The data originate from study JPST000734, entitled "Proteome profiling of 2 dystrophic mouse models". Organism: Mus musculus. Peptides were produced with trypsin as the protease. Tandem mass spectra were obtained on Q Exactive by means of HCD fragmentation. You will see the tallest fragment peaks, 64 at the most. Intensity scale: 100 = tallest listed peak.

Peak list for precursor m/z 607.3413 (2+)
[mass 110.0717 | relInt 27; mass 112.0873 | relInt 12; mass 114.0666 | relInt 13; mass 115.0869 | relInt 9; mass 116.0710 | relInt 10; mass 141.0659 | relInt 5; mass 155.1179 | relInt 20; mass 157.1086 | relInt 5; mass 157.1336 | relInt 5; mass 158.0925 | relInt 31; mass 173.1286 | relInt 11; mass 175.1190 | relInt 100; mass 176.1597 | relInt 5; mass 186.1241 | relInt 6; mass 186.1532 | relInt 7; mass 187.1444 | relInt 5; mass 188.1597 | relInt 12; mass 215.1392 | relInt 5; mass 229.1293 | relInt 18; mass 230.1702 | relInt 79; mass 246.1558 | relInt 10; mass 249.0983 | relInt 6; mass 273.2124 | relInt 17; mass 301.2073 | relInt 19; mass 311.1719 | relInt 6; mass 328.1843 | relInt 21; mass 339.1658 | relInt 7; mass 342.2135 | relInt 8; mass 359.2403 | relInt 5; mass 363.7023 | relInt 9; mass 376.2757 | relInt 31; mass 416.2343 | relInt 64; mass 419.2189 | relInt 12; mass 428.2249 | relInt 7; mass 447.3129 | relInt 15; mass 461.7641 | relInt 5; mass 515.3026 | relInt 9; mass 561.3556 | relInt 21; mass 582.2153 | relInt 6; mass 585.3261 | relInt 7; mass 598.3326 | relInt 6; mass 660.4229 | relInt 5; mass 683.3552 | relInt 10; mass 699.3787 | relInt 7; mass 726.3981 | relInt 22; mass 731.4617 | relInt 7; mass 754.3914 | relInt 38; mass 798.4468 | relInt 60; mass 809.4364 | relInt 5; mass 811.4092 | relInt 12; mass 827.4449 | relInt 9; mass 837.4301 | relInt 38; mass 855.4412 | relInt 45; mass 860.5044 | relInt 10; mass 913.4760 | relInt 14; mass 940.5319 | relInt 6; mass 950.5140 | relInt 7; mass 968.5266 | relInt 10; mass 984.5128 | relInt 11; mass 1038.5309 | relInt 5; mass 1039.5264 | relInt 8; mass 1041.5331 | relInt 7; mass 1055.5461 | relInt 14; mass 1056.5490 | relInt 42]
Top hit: (tmt)-ADVD(-h2o)AATLAR
Certainty: probable, 90%
PTMs: a TMT 6/10/11-plex tag on the N-terminus and dehydration on D4 | Calculated monoisotopic mass: 1212.6665 Da | Mass error: +1.2 ppm | Intensity explained: 62% | Backbone bonds with an ion: 8 of 9 | Organism: Mus musculus | Measured neutral mass: 1212.668 Da | Residues whose order the peaks leave open: D4-A5
Peak assignments:
* 175.1190 = y1
* 246.1558 = y2
* 359.2403 = y3
* 699.3787 = y7
* 798.4468 = y8
* 913.4760 = y9
* 301.2073 = b1
* 416.2343 = b2
* 515.3026 = b3
* 683.3552 = b5
* 754.3914 = b6
* 855.4412 = b7
* 968.5266 = b8
* 157.1086 = y1-H2O
* 158.0925 = y1-NH3
* 229.1293 = y2-NH3
* 342.2135 = y3-NH3
* 837.4301 = b7-H2O
* 950.5140 = b8-H2O
* 273.2124 = a1
* 726.3981 = a6
* 827.4449 = a7
* 940.5319 = a8
* 598.3326 = prec-H2O++
* 187.1444 = internal TL-CO
* 215.1392 = internal TL
* 339.1658 = internal VD(-h2o)AA
* 112.0873 = Imm-R-NH3
* 230.1702 = whole tag